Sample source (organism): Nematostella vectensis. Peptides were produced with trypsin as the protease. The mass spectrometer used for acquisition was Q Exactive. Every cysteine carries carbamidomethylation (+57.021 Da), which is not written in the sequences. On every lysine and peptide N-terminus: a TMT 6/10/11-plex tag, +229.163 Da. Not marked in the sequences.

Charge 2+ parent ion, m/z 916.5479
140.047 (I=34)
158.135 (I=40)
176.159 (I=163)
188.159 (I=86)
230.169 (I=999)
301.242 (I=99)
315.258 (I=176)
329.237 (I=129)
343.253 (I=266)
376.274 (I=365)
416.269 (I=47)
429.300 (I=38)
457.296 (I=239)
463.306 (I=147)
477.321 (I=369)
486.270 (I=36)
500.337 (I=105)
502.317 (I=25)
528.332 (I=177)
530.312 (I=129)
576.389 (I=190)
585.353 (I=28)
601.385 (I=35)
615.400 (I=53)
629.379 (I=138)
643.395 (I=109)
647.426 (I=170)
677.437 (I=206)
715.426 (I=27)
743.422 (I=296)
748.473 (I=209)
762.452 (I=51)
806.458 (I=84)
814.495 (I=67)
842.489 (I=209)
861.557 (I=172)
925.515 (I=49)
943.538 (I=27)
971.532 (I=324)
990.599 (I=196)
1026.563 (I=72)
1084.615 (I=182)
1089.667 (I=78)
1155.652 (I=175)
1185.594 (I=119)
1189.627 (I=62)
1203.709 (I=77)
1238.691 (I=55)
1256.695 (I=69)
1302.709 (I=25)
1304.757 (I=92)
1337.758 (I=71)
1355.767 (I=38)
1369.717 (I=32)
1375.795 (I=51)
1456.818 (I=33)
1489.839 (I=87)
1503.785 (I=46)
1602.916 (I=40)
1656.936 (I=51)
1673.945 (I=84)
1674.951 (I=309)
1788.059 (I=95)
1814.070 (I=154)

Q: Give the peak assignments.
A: y1 +K 376.274, y2 +T 477.321, y3 +V 576.389, y4 +T 677.437, y5 +A 748.473, y6 +L 861.557, y7 +E 990.599, y8 +V 1089.667, y9 +N 1203.709, y10 +T 1304.757, y11 +A 1375.795, y12 +N 1489.839, b1 +L 343.253, b2 +N 457.296, b3 +A 528.332, b4 +T 629.379, b5 +N 743.422, b6 +V 842.489, b7 +E 971.532, b8 +L 1084.615, b9 +A 1155.652, b10 +T 1256.695, b11 +V 1355.767, b12 +T 1456.818, b10-H2O 1238.691, b11-H2O 1337.758, a1 315.258, a2 429.300, a3 500.337, a4 601.385, a5 715.426, a6 814.495, a7 943.538, intact tag 230.169

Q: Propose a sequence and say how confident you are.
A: LNATNVELATVTK
Est. probability: 99%
Other possibilities: none

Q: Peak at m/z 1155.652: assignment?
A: m/z 1155.652 is identified as b9, representing the first 9 residues (LNATNVELA), charge 1+.

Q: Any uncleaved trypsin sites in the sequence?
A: None.

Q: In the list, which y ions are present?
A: y1, y2, y3, y4, y5, y6, y7, y8, y9, y10, y11 and y12.

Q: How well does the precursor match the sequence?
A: By calculation the m/z is 916.5483, which means an error of -0.4 ppm.